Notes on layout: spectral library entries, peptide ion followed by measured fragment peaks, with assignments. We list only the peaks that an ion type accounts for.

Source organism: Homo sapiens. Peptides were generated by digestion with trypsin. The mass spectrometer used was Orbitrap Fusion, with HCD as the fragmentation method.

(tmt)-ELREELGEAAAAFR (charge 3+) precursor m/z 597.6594
102.055 = 195 <Imm-E>; 112.086 = 68 <Imm-R-NH3>; 120.081 = 448 <Imm-F>; 158.093 = 179 <y1-NH3>; 175.119 = 692 <y1>; 230.170 = 371 <intact tag>
305.161 = 226 <y2-NH3>; 314.703 = 176 <b3^2+>; 359.213 = 172 <b1>; 376.198 = 92 <y3-NH3>; 379.223 = 95 <b4^2+>; 393.224 = 84 <y3>
443.745 = 312 <b5^2+>; 464.262 = 205 <y4>; 472.296 = 83 <b2>; 500.288 = 68 <b6^2+>; 528.798 = 62 <b7^2+>; 535.299 = 270 <y5>
591.655 = 159 <precursor-H2O^3+>; 593.320 = 407 <b8^2+>; 606.336 = 480 <y6>; 611.370 = 161 <b3-NH3>; 628.839 = 331 <b9^2+>; 664.357 = 727 <b10^2+>
699.875 = 999 <b11^2+>; 716.883 = 497 <y13^2+>; 740.415 = 254 <b4-NH3>; 792.400 = 636 <y8>; 808.921 = 173 <b13^2+>; 869.456 = 437 <b5-NH3>
905.482 = 361 <y9>; 982.537 = 66 <b6-NH3>; 1034.527 = 82 <y10>; 1163.567 = 138 <y11>
How sure: very strong

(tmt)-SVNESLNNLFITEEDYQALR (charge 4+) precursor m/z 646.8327
102.055 = 489 <Imm-E>; 120.081 = 958 <Imm-F>; 136.076 = 592 <Imm-Y>; 175.119 = 616 <y1>; 230.170 = 377 <intact tag>; 288.204 = 180 <y2>
342.177 = 384 <int. LNN>; 359.240 = 485 <y3>; 416.271 = 391 <b2>; 470.274 = 182 <y4-NH3>; 487.299 = 795 <y4>; 530.314 = 585 <b3>
650.363 = 883 <y5>; 659.356 = 797 <b4>; 684.329 = 312 <y11-NH3^2+>; 728.378 = 635 <b5-H2O>; 746.388 = 928 <b5>; 765.390 = 727 <y6>
876.421 = 191 <y7-H2O>; 894.431 = 786 <y7>; 973.516 = 328 <b7>; 1023.465 = 391 <y8>; 1087.563 = 406 <b8>; 1124.523 = 999 <y9>
1200.645 = 173 <b9>; 1237.604 = 335 <y10>; 1384.673 = 236 <y11>
How sure: very strong

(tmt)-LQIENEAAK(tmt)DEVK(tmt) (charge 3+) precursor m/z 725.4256
102.055 = 64 <Imm-E>; 230.170 = 999 <intact tag>; 315.259 = 155 <a1>; 343.254 = 370 <b1>; 376.276 = 837 <y1>; 471.313 = 325 <b2>
475.345 = 345 <y2>; 538.839 = 112 <y5^2+>; 539.337 = 119 <y5^2+ M+1>; 574.358 = 82 <y6^2+>; 584.398 = 151 <b3>; 604.388 = 390 <y3>
609.877 = 260 <y7^2+>; 674.402 = 67 <y8^2+>; 713.441 = 144 <b4>; 719.421 = 366 <y4>; 728.435 = 138 <b9^2+>; 728.931 = 199 <b9^2+ M+1>
731.420 = 163 <y9^2+>; 785.948 = 433 <b10^2+>; 787.427 = 114 <y10-NH3^2+>; 795.939 = 226 <y10^2+>; 827.483 = 103 <b5>; 850.468 = 268 <b11^2+>
852.485 = 281 <y11^2+>; 900.002 = 172 <b12^2+>; 907.506 = 134 <y12-H2O^2+>; 908.002 = 172 <y12-NH3^2+>; 916.512 = 495 <y12^2+>; 956.520 = 233 <b6>
1027.560 = 88 <b7>; 1098.600 = 73 <b8>
How sure: very strong

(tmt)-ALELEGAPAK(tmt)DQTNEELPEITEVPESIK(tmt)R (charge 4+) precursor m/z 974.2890
175.119 = 104 <y1>; 227.103 = 149 <int. PE>; 230.170 = 274 <intact tag>; 273.212 = 52 <a1>; 301.207 = 155 <b1>; 340.186 = 103 <int. ELP>
366.750 = 86 <y4^2+>; 414.291 = 139 <b2>; 441.236 = 58 <int. PEIT>; 479.797 = 249 <y6^2+>; 529.332 = 343 <y7^2+>; 543.334 = 234 <b3>
570.274 = 73 <int. PEITE>; 644.379 = 69 <y9^2+>; 656.419 = 141 <b4>; 700.918 = 85 <y10^2+>; 719.939 = 133 <b10^2+>; 732.493 = 64 <y4>
777.451 = 358 <b11^2+>; 785.463 = 192 <b5>; 813.968 = 491 <y12^2+>; 841.482 = 124 <b12^2+>; 842.483 = 241 <b6>; 870.512 = 132 <y13^2+>
885.524 = 48 <a7>; 892.004 = 82 <b13^2+>; 913.520 = 386 <b7>; 935.027 = 77 <y14^2+>; 938.512 = 48 <y20^3+>; 941.561 = 167 <y6-NH3>
949.023 = 69 <b14^2+>; 949.529 = 113 <b14^2+ M+1>; 958.590 = 999 <y6>; 969.788 = 219 <precursor-H2O^4+>; 970.037 = 445 <precursor-NH3^4+>; 970.286 = 454 <precursor-NH3^4+ M+1>
994.543 = 223 <y22^3+>; 999.545 = 77 <y15^2+>; 1013.547 = 164 <b15^2+>; 1037.231 = 97 <y24^3+>; 1056.578 = 45 <y16^2+>; 1057.071 = 94 <y16^2+ M+1>
1057.665 = 139 <y7>; 1078.068 = 666 <b16^2+>; 1080.247 = 92 <y25^3+>; 1107.099 = 57 <y17^2+>; 1117.932 = 88 <y26^3+>; 1125.600 = 81 <b17-H2O^2+>
1134.610 = 808 <b17^2+>; 1171.127 = 122 <y18^2+>; 1186.698 = 129 <y8>; 1198.648 = 88 <y28^3+>; 1228.641 = 53 <y19^2+>; 1240.676 = 133 <b28^3+>
1287.745 = 212 <y9>; 1304.209 = 45 <b20^2+>; 1400.829 = 73 <y10>; 1419.243 = 99 <b22^2+>; 1626.924 = 315 <y12>
How sure: very strong